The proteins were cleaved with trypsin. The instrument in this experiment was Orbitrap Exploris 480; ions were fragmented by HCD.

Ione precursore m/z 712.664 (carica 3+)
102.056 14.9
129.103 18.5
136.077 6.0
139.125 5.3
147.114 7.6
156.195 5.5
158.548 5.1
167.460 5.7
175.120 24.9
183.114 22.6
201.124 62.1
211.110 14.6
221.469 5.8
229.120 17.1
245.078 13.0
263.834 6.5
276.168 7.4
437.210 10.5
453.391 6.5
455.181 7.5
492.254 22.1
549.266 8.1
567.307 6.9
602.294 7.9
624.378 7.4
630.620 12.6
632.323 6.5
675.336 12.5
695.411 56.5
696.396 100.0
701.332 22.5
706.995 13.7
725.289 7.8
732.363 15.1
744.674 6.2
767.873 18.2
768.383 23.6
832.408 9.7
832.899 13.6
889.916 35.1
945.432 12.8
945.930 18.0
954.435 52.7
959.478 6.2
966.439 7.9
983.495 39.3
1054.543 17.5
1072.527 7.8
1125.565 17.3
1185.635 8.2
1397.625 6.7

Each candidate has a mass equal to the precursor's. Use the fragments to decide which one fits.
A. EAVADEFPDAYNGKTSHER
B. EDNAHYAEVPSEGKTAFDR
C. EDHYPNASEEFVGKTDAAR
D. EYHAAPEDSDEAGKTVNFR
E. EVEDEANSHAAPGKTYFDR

Answer: E

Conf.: 99%
Assigned peaks: 102.06 = a1+, 136.08 = immonium Y, 175.12 = y1+, 201.12 = a2+, 211.11 = b2-H2O+, 229.12 = b2+, 245.08 = internal-ED, 437.21 = y3+, 455.18 = b4-H2O+, 492.25 = y8++, 675.34 = y12++, 701.33 = y5+, 707.00 = precursor-NH3+++, 732.36 = y13++, 767.87 = y14++, 832.41 = y15++, 889.92 = y16++, 945.43 = y17-H2O++, 945.93 = y17-NH3++, 954.44 = y17++, 983.50 = y8+, 1054.54 = y9+, 1125.57 = y10+